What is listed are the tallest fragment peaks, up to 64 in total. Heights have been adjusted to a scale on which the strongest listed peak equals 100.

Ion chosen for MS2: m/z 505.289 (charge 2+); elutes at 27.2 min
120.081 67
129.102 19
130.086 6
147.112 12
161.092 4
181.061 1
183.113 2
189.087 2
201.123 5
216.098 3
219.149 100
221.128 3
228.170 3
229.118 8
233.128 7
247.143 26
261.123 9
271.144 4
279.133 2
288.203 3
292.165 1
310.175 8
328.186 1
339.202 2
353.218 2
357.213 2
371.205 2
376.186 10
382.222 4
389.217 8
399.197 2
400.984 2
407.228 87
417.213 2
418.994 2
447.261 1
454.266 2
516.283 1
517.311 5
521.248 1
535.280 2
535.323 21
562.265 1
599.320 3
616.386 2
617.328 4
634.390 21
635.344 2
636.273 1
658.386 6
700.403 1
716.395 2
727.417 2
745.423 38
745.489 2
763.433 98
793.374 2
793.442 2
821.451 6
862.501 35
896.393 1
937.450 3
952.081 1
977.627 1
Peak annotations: y(1) = 147.112; y(2) = 310.175; y(3) = 407.228; y(4) = 535.323; y(5) = 634.390; y(6) = 763.433; y(6)^2+ = 382.222; y(7) = 862.501; b(2) = 247.143; b(3) = 376.186; b(6) = 700.403; y(1)-H2O = 129.102; y(1)-NH3 = 130.086; y(2)-H2O = 292.165; y(3)-H2O = 389.217; y(4)-H2O = 517.311; y(6)-H2O = 745.423; a(2) = 219.149; internal-VE-CO = 201.123; internal-VK = 228.170; internal-VE = 229.118; internal-PY-CO = 233.128; internal-PY = 261.123; internal-VEV = 328.186; internal-EVK-H2O = 339.202; internal-EVK = 357.213; internal-EVKP = 454.266; immonium F = 120.081
Suggested sequence: FVEVKPYK
Estimated confidence: very strong, 99%
PTMs: none
Chemical formula: C50H76N10O12
Calculated monoisotopic mass: 1008.5644 Da
Intensity explained: 88%
Bond coverage: 7 of 7
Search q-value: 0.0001
Protein: HTH-type transcriptional regulator rot (rot, Q99TA4)
Location: 93-100
Observed mass: 1008.563 Da

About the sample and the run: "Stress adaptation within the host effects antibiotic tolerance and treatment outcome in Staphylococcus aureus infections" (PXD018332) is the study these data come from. The biological material was derived from Staphylococcus aureus. Digestion enzyme: trypsin. What were the spectra measured on? Q Exactive.